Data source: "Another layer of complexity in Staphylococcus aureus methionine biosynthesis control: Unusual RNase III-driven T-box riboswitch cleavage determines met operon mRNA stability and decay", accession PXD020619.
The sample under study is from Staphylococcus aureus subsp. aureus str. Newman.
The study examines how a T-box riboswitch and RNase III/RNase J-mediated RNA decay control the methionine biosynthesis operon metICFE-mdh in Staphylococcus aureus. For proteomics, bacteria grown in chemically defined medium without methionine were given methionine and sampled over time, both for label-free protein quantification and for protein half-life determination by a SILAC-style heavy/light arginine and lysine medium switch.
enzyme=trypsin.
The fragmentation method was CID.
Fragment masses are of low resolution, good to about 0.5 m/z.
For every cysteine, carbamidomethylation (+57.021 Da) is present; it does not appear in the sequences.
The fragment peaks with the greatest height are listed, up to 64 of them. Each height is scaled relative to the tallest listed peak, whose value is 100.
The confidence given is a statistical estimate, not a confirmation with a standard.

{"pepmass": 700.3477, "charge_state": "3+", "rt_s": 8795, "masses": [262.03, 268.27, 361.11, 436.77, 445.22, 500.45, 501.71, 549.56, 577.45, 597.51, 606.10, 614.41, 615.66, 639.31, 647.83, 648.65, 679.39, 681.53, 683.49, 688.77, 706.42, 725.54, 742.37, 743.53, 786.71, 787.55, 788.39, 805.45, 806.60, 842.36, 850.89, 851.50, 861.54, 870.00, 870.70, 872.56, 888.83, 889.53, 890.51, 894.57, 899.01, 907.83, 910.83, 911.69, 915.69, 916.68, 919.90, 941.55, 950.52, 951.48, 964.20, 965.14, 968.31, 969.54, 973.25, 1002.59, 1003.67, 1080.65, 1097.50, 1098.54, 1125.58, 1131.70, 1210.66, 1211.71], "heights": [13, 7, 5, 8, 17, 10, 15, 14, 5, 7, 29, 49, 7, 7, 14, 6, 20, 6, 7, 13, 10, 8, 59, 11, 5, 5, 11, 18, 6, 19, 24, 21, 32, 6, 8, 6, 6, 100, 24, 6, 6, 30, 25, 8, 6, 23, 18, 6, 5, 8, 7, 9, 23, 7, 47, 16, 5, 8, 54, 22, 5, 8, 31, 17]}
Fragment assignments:
268.27: y2
500.45: y4
614.41: y5
742.37: y6
889.53: y7
445.22: y7^2
1002.59: y8
501.71: y8^2
1131.70: y9
647.83: y10^2
870.00: y14^2
919.90: y15^2
262.03: b2
361.11: b3
577.45: b5
706.42: b6
805.45: b7
1097.50: b9
549.56: b9^2
1210.66: b10
606.10: b10^2
679.39: b11^2
850.89: b14^2
916.68: b15^2
973.25: b16^2
872.56: y7-17
788.39: b7-17
950.52: b8-18
951.48: b8-17
806.60: b7 iso1
890.51: y7 iso1
1003.67: y8 iso1
1098.54: b9 iso1
1211.71: b10 iso1
Best match: FNVSEEVYEIFQNTMLK[Label:13C(6)15N(2)]
Assignment confidence: firm, 99%
PTMs: a heavy SILAC label on K17
Monoisotopic mass: 2098.0172 Da
Precursor error: +1.9 ppm
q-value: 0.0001
From protein: Transketolase (tkt, P66962)
Protein positions: 285-301